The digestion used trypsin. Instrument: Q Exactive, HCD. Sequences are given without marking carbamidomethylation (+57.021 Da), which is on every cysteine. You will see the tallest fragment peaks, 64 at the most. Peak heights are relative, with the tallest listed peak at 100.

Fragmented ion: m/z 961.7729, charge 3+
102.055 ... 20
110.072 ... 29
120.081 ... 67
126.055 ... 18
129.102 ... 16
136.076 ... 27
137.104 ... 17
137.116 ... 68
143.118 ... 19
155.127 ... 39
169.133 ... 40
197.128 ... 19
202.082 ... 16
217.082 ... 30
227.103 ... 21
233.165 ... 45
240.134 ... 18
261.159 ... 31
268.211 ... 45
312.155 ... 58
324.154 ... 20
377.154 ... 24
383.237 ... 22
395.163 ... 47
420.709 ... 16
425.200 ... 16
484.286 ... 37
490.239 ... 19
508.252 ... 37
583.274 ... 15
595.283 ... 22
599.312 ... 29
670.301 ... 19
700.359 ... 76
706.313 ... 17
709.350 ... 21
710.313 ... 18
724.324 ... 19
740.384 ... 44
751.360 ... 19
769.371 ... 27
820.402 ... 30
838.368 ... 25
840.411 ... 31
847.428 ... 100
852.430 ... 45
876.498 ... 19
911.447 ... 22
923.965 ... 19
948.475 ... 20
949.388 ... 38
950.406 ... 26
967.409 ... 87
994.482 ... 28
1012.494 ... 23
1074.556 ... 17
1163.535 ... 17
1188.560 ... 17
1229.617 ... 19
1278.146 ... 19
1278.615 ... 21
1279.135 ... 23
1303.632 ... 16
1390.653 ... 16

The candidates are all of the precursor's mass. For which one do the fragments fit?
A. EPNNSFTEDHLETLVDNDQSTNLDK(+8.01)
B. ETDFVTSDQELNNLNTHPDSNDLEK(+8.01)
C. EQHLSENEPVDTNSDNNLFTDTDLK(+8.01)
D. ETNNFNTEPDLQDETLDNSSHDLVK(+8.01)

C - EQHLSENEPVDTNSDNNLFTDTDLK(+8.01).

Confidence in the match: almost certain
Annotated peaks:
102.055,a1
110.072,imm H
120.081,imm F
137.116,y1-H2O
155.127,y1
169.133,internal PV-CO
197.128,internal PV
202.082,internal NS
217.082,internal SE
227.103,internal EP
233.165,internal LF-CO
261.159,internal LF
268.211,y2
312.155,internal PVD
377.154,b3-H2O
383.237,y3
395.163,b3
484.286,y4
490.239,b4-H2O
508.252,b4
595.283,b5
599.312,y5
700.359,y6
706.313,b6-H2O
724.324,b6
838.368,b7
847.428,y7
967.409,b8
1074.556,y9
1163.535,b10
1303.632,y11
1390.653,y12